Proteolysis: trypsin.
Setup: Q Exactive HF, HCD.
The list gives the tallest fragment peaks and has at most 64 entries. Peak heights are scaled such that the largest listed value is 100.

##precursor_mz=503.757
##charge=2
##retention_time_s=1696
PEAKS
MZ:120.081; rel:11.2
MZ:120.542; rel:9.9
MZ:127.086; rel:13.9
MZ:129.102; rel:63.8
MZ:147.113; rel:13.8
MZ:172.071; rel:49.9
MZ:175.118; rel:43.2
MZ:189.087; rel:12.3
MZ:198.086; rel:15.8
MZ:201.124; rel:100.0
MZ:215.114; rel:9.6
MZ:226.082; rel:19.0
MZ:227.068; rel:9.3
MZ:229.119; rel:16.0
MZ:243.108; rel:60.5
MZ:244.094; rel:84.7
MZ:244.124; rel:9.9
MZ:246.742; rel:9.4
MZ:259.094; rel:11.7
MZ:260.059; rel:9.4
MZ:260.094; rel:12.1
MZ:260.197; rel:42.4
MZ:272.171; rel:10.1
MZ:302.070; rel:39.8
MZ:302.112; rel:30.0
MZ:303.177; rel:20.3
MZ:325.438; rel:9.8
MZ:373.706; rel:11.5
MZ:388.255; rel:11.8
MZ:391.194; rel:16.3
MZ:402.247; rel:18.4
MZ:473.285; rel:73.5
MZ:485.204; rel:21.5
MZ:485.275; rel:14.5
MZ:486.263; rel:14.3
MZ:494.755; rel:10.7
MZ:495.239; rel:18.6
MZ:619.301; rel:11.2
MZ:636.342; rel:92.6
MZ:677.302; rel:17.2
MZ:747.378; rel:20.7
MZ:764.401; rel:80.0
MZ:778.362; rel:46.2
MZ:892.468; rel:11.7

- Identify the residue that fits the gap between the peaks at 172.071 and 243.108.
  Between the peaks lies a gap of 71.037, matching alanine (A), for which the residue mass is 71.037.

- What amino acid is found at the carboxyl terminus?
  That is arginine (R).

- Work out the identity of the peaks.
  y1 175.118
y2 303.177
y3 402.247
y4 473.285
y5 636.342
y6 764.401
y8 892.468
b2 172.071
b3 243.108
y6-NH3 747.378
b3-NH3 226.082
a3 215.114
precursor-H2O^2+ 494.755
precursor-NH3^2+ 495.239

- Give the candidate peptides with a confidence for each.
  NGAQYAVQR
Probability correct: 0.99

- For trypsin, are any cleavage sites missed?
  No missed cleavages.

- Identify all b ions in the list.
  b2 and b3.

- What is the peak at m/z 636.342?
  m/z 636.342 is y5: the last 5 residues (YAVQR), charge 1+.

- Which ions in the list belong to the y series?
  y1, y2, y3, y4, y5, y6 and y8.